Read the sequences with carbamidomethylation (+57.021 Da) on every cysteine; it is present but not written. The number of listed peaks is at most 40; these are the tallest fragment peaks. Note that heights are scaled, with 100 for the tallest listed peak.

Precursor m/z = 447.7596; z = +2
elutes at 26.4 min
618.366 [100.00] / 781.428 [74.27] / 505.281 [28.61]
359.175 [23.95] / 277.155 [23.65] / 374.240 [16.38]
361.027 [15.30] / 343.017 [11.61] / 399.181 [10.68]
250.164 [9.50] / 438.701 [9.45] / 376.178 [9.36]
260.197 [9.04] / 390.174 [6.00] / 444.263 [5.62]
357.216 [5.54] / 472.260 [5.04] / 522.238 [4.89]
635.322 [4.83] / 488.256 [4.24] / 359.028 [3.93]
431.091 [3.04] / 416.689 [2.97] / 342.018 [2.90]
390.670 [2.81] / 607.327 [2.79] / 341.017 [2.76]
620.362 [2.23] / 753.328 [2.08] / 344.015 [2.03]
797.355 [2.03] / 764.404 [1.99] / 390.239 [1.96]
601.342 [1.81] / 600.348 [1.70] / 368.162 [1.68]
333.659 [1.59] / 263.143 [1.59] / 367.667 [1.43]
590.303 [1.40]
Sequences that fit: {"IYLMNLK": 0.99}
Precursor mass error: +0.2 ppm
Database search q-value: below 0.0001
Protein: Chemotaxis protein CheY (MXAN_6033, Q1CZK5)
Residues: 23-29
Observed mass: 893.505 Da
Residues whose order the peaks leave open: L6-K7
Ion assignments:
618.366 [100.00] = y(5) / 781.428 [74.27] = y(6) / 505.281 [28.61] = y(4)
359.175 [23.95] = LMN internal / 277.155 [23.65] = b(2) / 374.240 [16.38] = y(3)
361.027 [15.30] = none / 343.017 [11.61] = none / 399.181 [10.68] = none
250.164 [9.50] = none / 438.701 [9.45] = none / 376.178 [9.36] = none
260.197 [9.04] = y(2) / 390.174 [6.00] = none / 444.263 [5.62] = none
357.216 [5.54] = y(3)-NH3 / 472.260 [5.04] = LMNL internal / 522.238 [4.89] = YLMN internal
635.322 [4.83] = b(5) / 488.256 [4.24] = y(4)-NH3 / 359.028 [3.93] = none
431.091 [3.04] = none / 416.689 [2.97] = none / 342.018 [2.90] = none
390.670 [2.81] = none / 607.327 [2.79] = a(5) / 341.017 [2.76] = none
620.362 [2.23] = none / 753.328 [2.08] = none / 344.015 [2.03] = none
797.355 [2.03] = none / 764.404 [1.99] = y(6)-NH3 / 390.239 [1.96] = b(3)
601.342 [1.81] = y(5)-NH3 / 600.348 [1.70] = none / 368.162 [1.68] = none
333.659 [1.59] = none / 263.143 [1.59] = none / 367.667 [1.43] = none
590.303 [1.40] = none

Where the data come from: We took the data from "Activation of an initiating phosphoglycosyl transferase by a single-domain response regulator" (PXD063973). Sample origin: Myxococcus xanthus DK 1622. Sample conditions: strain: DK1622 background; material: cells. Proteins were digested with trypsin. Spectra from Orbitrap Exploris 480, fragmentation method HCD.